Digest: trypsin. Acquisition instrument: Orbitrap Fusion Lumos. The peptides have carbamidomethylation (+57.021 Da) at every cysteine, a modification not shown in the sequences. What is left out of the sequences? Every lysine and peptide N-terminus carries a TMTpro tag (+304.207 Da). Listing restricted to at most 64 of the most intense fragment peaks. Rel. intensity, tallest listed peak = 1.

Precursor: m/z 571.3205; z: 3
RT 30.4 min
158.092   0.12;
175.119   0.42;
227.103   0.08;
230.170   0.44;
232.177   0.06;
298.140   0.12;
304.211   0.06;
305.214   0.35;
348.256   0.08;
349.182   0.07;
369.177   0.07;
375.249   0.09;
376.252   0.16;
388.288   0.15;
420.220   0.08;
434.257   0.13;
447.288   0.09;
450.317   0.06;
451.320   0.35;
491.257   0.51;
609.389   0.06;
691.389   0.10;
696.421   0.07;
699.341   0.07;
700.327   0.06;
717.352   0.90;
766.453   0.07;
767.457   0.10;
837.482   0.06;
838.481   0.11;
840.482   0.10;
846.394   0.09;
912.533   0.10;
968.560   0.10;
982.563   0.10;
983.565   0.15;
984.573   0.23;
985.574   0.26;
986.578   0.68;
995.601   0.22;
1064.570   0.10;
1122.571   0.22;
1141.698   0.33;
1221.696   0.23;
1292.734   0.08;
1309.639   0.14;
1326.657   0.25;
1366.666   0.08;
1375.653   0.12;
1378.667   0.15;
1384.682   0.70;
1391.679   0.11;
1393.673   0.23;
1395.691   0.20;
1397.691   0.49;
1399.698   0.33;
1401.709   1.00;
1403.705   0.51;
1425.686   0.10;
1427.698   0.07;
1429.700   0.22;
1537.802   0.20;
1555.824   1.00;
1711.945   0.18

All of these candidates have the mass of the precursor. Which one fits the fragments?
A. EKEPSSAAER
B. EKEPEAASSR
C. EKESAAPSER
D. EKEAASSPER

Choice B (EKEPEAASSR). The matched b and y ions number 5 for A, 10 for B, 5 for C and 5 for D.

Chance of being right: 99%
Assigned peaks: 717.352 y7, 491.257 y5, 175.119 y1, 305.214 intact tag, 1221.696 b5, 995.601 b3, 1711.945 parent, 434.257 b1, 158.092 y1-NH3, 298.140 int(PEA), 846.394 y8, 1292.734 b6, 420.220 y4, 369.177 int(PEAA), 349.182 y3, 699.341 y7-H2O, 700.327 y7-NH3